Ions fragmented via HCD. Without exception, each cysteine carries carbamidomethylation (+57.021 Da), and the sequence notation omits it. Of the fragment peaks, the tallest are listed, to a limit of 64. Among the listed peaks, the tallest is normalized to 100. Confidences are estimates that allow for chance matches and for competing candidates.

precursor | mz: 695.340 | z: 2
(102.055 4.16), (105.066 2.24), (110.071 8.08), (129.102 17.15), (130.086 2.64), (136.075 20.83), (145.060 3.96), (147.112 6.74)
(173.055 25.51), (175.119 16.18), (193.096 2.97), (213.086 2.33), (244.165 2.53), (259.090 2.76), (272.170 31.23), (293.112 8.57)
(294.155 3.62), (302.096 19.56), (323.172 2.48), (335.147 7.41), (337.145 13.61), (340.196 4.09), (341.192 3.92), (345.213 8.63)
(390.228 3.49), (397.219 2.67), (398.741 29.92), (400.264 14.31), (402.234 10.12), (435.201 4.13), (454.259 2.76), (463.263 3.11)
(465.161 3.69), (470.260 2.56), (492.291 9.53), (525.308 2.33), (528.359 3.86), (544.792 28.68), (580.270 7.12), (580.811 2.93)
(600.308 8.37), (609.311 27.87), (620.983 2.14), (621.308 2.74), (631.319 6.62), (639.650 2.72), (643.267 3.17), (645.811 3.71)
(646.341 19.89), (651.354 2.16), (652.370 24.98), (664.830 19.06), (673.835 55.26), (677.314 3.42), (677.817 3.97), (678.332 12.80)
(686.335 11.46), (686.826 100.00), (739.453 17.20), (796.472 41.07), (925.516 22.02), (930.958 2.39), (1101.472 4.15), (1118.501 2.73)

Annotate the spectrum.
  175.119 y(1) +R
  272.170 y(2) +P
  400.264 y(3) +K
  528.359 y(4) +K
  739.453 y(6) +PN
  796.472 y(7) +G
  398.741 y(7)^2
  925.516 y(8) +E
  463.263 y(8)^2
  544.792 y(9)^2 +Y
  609.311 y(10)^2 +E
  173.055 b(1) +(carb)-E
  302.096 b(2) +E
  465.161 b(3) +Y
  1118.501 b(9)
  390.228 y(7)-NH3^2
  454.259 y(8)-H2O^2
  600.308 y(10)-H2O^2
  1101.472 b(9)-NH3
  145.060 a(1)
  686.335 p-H2O^2
  686.826 p-NH3^2
  293.112 EY internal
  340.196 PNK internal
  397.219 GPNK internal
  102.055 immonium E
  136.075 immonium Y

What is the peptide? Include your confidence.
(carb)-EEYEGPNKKPR
Chance of being right: 99%
Also possible: none found